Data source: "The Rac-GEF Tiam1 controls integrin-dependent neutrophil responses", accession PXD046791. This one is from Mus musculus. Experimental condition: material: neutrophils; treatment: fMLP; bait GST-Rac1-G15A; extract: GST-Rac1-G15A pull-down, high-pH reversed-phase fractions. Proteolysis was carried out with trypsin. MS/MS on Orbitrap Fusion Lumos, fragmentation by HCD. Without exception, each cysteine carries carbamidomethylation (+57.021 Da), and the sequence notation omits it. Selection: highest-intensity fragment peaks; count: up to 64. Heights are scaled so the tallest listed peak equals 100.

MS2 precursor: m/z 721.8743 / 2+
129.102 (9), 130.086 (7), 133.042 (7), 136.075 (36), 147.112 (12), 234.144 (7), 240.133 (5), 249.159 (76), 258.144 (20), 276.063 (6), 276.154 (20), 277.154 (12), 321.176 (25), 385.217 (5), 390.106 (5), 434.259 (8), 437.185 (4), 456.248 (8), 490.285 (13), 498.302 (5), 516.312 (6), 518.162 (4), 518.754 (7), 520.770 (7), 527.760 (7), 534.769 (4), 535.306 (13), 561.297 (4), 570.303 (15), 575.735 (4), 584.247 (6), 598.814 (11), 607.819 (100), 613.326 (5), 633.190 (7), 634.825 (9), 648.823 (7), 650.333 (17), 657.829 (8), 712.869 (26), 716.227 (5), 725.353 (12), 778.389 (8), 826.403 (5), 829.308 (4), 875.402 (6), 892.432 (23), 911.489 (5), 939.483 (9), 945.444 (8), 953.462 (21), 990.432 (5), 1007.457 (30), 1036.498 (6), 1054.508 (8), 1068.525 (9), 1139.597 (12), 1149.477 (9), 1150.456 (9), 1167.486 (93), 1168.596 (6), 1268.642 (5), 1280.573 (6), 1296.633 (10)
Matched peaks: 147.112 is y1; 276.154 is y2; 490.285 is y4; 945.444 is y8; 607.819 is y10++; 498.302 is b4; 613.326 is b5; 953.462 is b8; 1054.508 is b9; 527.760 is b9++; 1296.633 is b11; 648.823 is b11++; 129.102 is y1-H2O; 130.086 is y1-NH3; 258.144 is y2-H2O; 598.814 is y10-H2O++; 1036.498 is b9-H2O; 518.754 is b9-H2O++; 1268.642 is a11; 712.869 is parent-H2O++; 385.217 is internal DLR
Leading candidate: LDLRDD[Dehydrated]KDTIEK
Reliability: 0.40
Next best: LDLRDDKD[Dehydrated]TIEK (confidence 0.40)